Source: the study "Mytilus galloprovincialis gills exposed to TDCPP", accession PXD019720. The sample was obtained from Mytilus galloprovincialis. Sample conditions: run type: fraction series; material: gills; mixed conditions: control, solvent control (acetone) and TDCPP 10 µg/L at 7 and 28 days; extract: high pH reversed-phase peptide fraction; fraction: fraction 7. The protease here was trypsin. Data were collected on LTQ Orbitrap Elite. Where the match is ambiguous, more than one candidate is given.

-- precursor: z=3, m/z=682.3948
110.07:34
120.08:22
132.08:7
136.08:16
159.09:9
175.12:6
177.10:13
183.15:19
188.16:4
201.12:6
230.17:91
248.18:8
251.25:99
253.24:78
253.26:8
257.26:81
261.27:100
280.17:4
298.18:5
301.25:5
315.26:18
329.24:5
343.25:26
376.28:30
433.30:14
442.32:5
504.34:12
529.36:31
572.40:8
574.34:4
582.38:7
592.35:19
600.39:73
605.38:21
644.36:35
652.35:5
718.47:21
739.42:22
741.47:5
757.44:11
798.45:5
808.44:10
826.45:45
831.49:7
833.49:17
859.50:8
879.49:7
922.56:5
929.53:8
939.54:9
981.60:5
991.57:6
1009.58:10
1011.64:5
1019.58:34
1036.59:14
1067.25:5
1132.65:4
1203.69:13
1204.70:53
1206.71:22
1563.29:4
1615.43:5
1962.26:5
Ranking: {"[+229.1629]-VLSAPPGASPISFSEK[+229.1629]": "99%"}
Calculated monoisotopic mass: 2044.1610 Da
Precursor error: +0.7 ppm
Precursor neutral mass: 2044.163 Da
Residues whose order the peaks leave open: P5-A8, S14-E15
Peaks accounted for:
- y1 +K[+229.1629], 376.28
- y3 +SE, 592.35
- y4 +F, 739.42
- y5 +S, 826.45
- y6 +I, 939.54
- y7 +P, 1036.59
- b1 +[+229.1629]-V, 329.24
- b2 +L, 442.32
- b3 +S, 529.36
- b4 +A, 600.39
- b8, 922.56
- b9 +S, 1009.58
- y3-H2O, 574.34
- y5-H2O, 808.44
- b4-H2O, 582.38
- b9-H2O, 991.57
- a1, 301.25
- a4, 572.40
- a9, 981.60
- int(SPI-H2O), 280.17
- int(SPI), 298.18
- Imm-F, 120.08
- whole tag, 230.17